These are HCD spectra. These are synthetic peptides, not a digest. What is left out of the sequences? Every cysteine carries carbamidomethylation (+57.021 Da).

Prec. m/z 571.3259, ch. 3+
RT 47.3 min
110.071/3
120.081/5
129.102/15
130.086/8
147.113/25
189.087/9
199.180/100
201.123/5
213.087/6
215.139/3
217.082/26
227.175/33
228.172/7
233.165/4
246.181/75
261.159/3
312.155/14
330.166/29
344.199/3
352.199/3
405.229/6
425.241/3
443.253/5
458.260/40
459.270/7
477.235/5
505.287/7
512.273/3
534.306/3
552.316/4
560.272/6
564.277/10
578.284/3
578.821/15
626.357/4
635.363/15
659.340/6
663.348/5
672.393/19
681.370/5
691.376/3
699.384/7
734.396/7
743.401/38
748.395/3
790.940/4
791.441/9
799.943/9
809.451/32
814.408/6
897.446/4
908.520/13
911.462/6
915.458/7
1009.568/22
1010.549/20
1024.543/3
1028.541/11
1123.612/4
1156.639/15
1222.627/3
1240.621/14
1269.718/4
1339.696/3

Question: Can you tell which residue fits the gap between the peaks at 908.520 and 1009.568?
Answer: The step is 101.048; threonine (T) has residue mass 101.048 and matches it.

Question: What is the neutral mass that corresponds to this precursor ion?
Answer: From (m/z − 1.00728) × 3 we get 1710.956 Da.

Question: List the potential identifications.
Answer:
  ILSELFTVHTLPDVK (near certain)

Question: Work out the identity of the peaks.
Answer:
199.180	a2
246.181	y2
458.260	y4
743.401	y13^2+
227.175	b2
809.451	y7
330.166	int LSE
217.082	int SE
147.113	y1
1009.568	y9
672.393	y6
578.821	y10^2+
1156.639	y10
635.363	y11^2+
129.102	y1-18
312.155	int PDV
908.520	y8
799.943	y14^2+
189.087	int SE-28
791.441	y7-18
130.086	y1-17
505.287	y9^2+
228.172	y2-18
734.396	y13-18^2+
405.229	y7^2+
213.087	int PD
201.123	int LS
120.081	imm. F
477.235	int SELF
443.253	b4
1269.718	y11
626.357	y11-18^2+
790.940	y14-18^2+
1123.612	b10-18
233.165	int LF-28
110.071	imm. H
425.241	b4-18
691.376	y12-17^2+
261.159	int LF
352.199	int HTL
215.139	int TL